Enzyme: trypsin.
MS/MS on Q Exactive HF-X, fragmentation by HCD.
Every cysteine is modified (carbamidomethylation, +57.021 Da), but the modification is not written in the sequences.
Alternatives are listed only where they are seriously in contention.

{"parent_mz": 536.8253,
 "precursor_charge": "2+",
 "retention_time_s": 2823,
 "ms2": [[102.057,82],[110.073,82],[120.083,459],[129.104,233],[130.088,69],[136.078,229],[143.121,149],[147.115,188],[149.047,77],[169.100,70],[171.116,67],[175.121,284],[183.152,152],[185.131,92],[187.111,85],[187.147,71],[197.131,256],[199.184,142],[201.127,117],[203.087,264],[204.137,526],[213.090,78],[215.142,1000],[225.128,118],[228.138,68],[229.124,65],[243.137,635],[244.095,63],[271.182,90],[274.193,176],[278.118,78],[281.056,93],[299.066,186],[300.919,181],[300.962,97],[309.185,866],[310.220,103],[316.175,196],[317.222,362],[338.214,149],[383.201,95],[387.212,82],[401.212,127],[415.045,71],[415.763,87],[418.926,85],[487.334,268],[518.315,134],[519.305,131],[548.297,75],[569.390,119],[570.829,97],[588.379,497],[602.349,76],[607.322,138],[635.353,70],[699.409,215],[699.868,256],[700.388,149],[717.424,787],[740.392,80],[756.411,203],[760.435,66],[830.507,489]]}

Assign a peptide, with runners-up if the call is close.
ELIETGIIGK
Estimated probability: 0.99

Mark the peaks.
a1 102.057, y1-H2O 129.104, y1-NH3 130.088, internal-GI-CO 143.121, y1 147.115, internal-GI 171.116, y2-NH3 187.111, y2 204.137, a2 215.142, b2-H2O 225.128, b2 243.137, y3 317.222, b3-H2O 338.214, internal-IETG 401.212, y8++ 415.763, y5 487.334, y6 588.379, y7-H2O 699.409, y7 717.424, y8 830.507